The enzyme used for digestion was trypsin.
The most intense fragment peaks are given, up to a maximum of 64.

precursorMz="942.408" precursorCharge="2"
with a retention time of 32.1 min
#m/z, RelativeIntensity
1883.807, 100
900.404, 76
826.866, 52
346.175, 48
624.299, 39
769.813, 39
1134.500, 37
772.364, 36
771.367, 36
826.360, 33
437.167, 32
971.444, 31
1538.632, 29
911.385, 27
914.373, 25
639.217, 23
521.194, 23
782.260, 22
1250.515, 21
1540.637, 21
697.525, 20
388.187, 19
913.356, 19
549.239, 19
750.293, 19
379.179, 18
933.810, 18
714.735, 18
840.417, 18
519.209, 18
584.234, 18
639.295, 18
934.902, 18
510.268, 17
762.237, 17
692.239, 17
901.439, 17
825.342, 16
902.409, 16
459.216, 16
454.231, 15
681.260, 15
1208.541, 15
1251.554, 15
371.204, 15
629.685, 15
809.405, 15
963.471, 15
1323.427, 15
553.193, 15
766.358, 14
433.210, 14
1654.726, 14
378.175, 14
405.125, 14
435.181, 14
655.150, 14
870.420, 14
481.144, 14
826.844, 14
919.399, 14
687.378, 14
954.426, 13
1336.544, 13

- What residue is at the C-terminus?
  Residue: lysine (K).

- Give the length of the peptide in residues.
  16 residues long.

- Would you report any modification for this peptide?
  None to report.

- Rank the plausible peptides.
  TMISDSDYAEFDNFTK 99%

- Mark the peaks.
  - 900.404: y7
- 826.866: y14(2+) M+1
- 346.175: b3
- 624.299: y5
- 769.813: y13(2+)
- 1134.500: y9
- 771.367: y6
- 826.360: y14(2+)
- 437.167: internal SDYA
- 971.444: y8
- 1538.632: y13
- 913.356: b8
- 750.293: b7
- 433.210: b4
- 405.125: internal SDSD
- 954.426: y8-NH3
- 1336.544: y11

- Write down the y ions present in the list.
  y5, y6, y7, y8, y9, y11, y13 and y14.